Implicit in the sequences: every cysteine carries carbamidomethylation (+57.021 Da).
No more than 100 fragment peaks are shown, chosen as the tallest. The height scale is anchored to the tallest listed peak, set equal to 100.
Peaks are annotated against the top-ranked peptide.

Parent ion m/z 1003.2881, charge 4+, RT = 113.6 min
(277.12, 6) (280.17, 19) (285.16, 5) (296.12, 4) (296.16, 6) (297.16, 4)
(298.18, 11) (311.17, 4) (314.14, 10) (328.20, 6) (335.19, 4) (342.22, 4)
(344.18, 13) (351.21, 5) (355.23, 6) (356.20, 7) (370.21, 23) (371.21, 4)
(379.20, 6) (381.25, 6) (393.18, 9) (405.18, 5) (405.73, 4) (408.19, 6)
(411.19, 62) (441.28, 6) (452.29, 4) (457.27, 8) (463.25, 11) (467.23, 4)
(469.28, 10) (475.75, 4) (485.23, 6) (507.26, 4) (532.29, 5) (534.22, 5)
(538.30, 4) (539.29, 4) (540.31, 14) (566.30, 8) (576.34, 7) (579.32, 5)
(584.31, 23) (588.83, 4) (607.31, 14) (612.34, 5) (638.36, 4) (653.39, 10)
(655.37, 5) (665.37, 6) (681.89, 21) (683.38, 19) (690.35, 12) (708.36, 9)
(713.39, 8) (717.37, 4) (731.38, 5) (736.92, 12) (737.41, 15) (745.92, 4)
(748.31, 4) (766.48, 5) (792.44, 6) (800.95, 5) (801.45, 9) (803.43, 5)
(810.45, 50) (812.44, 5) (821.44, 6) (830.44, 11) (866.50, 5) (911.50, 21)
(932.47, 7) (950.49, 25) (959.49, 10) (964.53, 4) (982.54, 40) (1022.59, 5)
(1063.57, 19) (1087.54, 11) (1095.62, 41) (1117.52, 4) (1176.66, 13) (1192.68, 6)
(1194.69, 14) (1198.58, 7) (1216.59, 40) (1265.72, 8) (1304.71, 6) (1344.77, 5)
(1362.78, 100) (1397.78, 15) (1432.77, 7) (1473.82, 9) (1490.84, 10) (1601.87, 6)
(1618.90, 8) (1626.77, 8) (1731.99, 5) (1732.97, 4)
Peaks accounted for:
m/z 335.19: y3 +STK
m/z 463.25: y5 +GA
m/z 576.34: y6 +L
m/z 713.39: y7 +H
m/z 810.45: y8 +P
m/z 405.73: y8^2
m/z 911.50: y9 +T
m/z 982.54: y10 +A
m/z 1095.62: y11 +I
m/z 1194.69: y12 +V
m/z 1265.72: y13 +A
m/z 1362.78: y14 +P
m/z 681.89: y14^2
m/z 1490.84: y15 +Q
m/z 745.92: y15^2
m/z 1618.90: y16 +Q
m/z 540.31: y16^3
m/z 1731.99: y17 +I
m/z 866.50: y17^2
m/z 1192.68: y23^2
m/z 1397.78: y27^2
m/z 285.16: b4
m/z 356.20: b5 +A
m/z 469.28: b6 +L
m/z 584.31: b7 +D
m/z 683.38: b8 +V
m/z 830.44: b9 +F
m/z 959.49: b10 +E
m/z 1087.54: b11 +Q
m/z 1216.59: b12 +E
m/z 1626.77: b16
m/z 792.44: y8-18
m/z 964.53: y10-18
m/z 1344.77: y14-18
m/z 1473.82: y15-17
m/z 736.92: y15-18^2
m/z 737.41: y15-17^2
m/z 1601.87: y16-17
m/z 800.95: y16-18^2
m/z 801.45: y16-17^2
m/z 566.30: b7-18
m/z 665.37: b8-18
m/z 1198.58: b12-18
m/z 328.20: a5
m/z 441.28: a6
m/z 277.12: internal FE
m/z 280.17: internal PVT-18
m/z 296.12: internal PTD-18
m/z 296.16: internal PPT
m/z 297.16: internal QPA
m/z 298.18: internal PVT
m/z 314.14: internal PTD
m/z 344.18: internal TLE
m/z 355.23: internal IIQ
m/z 370.21: internal IQQ
m/z 381.25: internal PAVI
m/z 405.18: internal FEQ
m/z 411.19: internal PPTD
m/z 452.29: internal PAVIA
m/z 457.27: internal TLEI
m/z 534.22: internal FEQE
m/z 607.31: internal PPTDPV
m/z 653.39: internal PVTLEI
Proposed sequence: VGGAALDVFEQEPPTDPVTLEIIQQPAVIATPHLGASTK
Confidence: 0.99
Elemental formula: C180H289N45O58; Precursor mass error: +4.6 ppm; Intensity explained: 78%; Bond coverage: 24 of 38; Observed mass: 4009.123 Da; Order not shown by the fragments: V1-A4, P13-D16, P17-I22, G35-A36, S37-K39

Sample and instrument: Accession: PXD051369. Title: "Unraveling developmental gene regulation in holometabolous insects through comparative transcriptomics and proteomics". Species: Bombyx mori. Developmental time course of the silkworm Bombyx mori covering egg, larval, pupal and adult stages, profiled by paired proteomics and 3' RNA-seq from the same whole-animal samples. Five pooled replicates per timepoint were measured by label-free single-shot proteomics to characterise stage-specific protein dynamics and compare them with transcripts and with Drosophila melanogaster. Sample details: material: whole animal; time: pupa, day 3 post-pupation; stage: pupa. Protein digestion was performed with trypsin. Spectra were acquired by HCD fragmentation; the instrument was Orbitrap Exploris 480.